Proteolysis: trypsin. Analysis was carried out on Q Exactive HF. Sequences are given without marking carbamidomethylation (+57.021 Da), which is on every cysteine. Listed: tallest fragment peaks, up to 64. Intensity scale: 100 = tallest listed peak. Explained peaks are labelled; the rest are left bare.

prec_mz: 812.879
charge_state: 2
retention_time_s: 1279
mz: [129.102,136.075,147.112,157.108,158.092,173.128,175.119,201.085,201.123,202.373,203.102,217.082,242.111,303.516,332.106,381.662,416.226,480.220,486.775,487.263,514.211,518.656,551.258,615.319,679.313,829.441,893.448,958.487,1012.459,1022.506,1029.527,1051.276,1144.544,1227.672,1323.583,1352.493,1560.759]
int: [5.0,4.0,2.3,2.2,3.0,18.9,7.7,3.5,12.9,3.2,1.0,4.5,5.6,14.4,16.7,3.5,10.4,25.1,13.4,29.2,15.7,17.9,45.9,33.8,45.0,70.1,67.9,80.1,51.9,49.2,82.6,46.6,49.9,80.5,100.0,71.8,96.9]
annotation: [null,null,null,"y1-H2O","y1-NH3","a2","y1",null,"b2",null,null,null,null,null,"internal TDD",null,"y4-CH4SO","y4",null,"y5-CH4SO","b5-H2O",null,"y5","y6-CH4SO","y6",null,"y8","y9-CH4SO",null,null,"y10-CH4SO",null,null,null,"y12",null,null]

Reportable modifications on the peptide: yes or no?
Yes; oxidation on M13.

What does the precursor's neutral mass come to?
Subtract 1.00728 from the m/z and multiply the result by 2: 1623.743 Da.

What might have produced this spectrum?
  SLTDDAETLQASM(ox)AR, almost certain